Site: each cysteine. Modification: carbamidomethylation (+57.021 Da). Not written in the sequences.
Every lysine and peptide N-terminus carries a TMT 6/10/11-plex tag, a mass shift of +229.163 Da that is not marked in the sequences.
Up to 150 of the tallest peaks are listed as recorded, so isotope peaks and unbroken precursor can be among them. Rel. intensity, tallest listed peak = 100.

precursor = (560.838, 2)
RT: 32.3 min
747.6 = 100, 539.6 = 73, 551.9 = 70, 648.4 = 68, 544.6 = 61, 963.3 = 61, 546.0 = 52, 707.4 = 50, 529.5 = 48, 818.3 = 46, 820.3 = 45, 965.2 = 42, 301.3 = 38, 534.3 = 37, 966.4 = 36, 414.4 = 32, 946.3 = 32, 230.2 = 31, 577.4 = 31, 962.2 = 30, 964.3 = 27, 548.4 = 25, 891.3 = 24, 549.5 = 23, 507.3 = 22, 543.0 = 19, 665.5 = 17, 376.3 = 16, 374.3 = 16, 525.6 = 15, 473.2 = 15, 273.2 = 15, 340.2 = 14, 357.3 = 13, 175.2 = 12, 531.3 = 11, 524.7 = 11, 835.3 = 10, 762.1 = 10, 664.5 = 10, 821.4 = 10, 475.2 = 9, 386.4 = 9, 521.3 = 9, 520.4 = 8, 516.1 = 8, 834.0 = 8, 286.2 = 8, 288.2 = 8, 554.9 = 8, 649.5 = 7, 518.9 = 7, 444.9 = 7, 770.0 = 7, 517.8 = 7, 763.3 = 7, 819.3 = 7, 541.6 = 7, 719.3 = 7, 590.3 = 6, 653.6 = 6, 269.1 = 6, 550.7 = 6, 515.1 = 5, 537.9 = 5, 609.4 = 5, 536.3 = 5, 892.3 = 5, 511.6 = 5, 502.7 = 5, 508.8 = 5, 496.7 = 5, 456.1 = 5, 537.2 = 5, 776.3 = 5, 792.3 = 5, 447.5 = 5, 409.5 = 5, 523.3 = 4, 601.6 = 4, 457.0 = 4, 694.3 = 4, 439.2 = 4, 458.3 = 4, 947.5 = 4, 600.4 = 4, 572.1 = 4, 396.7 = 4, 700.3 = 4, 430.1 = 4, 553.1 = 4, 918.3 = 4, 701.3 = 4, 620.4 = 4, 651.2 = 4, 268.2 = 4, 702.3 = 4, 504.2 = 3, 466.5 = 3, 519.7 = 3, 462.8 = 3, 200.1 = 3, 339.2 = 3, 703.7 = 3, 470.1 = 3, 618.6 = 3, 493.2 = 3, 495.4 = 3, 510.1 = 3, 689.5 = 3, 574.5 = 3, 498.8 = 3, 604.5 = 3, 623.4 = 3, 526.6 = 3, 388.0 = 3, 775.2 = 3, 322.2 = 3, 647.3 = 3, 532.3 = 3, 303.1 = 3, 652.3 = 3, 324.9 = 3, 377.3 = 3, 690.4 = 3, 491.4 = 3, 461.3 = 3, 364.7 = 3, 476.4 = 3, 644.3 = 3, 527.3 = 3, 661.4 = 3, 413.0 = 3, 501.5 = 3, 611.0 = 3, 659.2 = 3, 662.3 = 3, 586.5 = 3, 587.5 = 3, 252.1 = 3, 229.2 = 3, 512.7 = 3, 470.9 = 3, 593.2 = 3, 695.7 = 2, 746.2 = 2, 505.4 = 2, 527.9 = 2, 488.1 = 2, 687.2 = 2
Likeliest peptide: ALYAVAQR
ID confidence: secure
Intensity explained: 34%; Species: Homo sapiens; Neutral mass: 1119.661 Da; Residues whose order the peaks leave open: A6-Q7
Ions assigned:
  175.2 y1
  273.2 a1
  286.2 y2-NH3
  301.3 b1
  357.3 y3-NH3
  374.3 y3
  386.4 a2
  414.4 b2
  473.2 y4
  544.6 y5
  551.9 p-H2O(2+)
  577.4 b3
  648.4 b4
  649.5 b4+i
  707.4 y6
  747.6 b5
  820.3 y7
  821.4 y7+i

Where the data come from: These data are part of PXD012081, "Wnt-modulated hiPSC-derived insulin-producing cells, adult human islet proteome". The material is from Homo sapiens. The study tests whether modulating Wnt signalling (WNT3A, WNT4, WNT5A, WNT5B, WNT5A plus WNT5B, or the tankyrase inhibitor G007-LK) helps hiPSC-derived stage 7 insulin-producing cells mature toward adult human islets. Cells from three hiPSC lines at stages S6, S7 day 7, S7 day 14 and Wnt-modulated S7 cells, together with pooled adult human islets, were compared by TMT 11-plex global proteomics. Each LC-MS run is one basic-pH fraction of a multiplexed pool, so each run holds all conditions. The sample: run type: fraction series; material: hiPSC-derived pancreatic endocrine cells and adult pancreatic islets (mixed in TMT pool); extract: basic pH reversed-phase peptide fraction. Protease for the digest: trypsin. Run on Orbitrap Fusion, fragmented with CID. Fragment masses are of low resolution, good to about 0.5 m/z.